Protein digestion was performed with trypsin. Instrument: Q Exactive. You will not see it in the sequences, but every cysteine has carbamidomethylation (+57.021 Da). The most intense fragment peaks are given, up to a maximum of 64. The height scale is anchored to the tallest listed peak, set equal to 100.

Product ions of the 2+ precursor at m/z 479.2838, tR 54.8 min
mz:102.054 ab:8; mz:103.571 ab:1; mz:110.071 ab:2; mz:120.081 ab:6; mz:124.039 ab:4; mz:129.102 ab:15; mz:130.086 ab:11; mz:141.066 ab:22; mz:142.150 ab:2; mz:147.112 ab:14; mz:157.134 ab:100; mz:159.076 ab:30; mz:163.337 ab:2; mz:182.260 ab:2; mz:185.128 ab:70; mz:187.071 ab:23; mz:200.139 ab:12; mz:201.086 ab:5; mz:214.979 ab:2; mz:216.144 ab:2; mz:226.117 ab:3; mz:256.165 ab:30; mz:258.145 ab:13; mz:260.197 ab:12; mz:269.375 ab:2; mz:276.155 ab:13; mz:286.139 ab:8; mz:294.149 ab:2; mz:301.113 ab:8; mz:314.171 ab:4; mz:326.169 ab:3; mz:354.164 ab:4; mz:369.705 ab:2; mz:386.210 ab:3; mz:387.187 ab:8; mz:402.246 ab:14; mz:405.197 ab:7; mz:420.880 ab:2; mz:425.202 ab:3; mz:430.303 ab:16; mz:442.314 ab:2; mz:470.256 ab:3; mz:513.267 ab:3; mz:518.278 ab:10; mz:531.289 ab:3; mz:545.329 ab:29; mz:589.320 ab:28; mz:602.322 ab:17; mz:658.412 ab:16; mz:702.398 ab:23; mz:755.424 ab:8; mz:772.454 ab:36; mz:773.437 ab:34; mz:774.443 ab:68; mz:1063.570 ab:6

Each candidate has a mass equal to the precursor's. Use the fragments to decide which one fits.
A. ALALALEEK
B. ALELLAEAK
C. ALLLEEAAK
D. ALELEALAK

Candidate A. Counting the matched b and y ions gives 9 for A, 4 for B, 3 for C and 4 for D.

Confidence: 0.99
Annotated peaks:
- 102.054: imm E
- 129.102: y1-H2O
- 130.086: y1-NH3
- 147.112: y1
- 157.134: a2
- 185.128: b2
- 256.165: b3
- 258.145: y2-H2O
- 276.155: y2
- 314.171: int(ALE)
- 387.187: y3-H2O
- 405.197: y3
- 518.278: y4
- 589.320: y5
- 702.398: y6
- 755.424: y7-H2O
- 773.437: y7